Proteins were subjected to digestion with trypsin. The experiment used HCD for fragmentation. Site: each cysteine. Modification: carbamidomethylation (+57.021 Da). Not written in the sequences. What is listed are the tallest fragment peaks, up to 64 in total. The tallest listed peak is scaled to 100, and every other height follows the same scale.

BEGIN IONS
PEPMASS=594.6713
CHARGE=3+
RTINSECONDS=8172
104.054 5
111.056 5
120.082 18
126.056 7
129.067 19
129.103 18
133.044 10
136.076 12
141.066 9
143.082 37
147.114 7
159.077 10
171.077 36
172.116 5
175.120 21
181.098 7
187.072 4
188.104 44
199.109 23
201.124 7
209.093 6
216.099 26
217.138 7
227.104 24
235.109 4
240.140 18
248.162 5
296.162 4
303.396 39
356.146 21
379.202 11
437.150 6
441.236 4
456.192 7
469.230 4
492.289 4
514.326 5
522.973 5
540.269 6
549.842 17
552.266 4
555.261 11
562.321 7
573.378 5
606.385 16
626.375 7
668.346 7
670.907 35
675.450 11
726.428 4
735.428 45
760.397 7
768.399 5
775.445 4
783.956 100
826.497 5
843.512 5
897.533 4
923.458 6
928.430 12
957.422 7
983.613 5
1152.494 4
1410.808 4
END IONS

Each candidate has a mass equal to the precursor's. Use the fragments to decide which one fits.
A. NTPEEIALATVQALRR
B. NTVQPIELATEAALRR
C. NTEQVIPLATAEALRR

A fits best. b and y ions with a match: 9 for A, 4 for B and 3 for C.

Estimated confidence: 99%
Annotated peaks:
mz,ion
175.120,y1
181.098,int(TP-H2O)
188.104,a2
199.109,int(TP)
201.124,int(TV)
209.093,int(PE-H2O)
216.099,b2
227.104,int(PE)
356.146,int(PEE)
469.230,int(PEEI)
514.326,y9²⁺
522.973,y14³⁺
540.269,int(PEEIA)
549.842,y10²⁺
606.385,y11²⁺
626.375,y5-NH3
670.907,y12²⁺
726.428,y13-H2O²⁺
735.428,y13²⁺
775.445,y14-NH3²⁺
783.956,y14²⁺
826.497,y7-NH3
843.512,y7
897.533,y8-NH3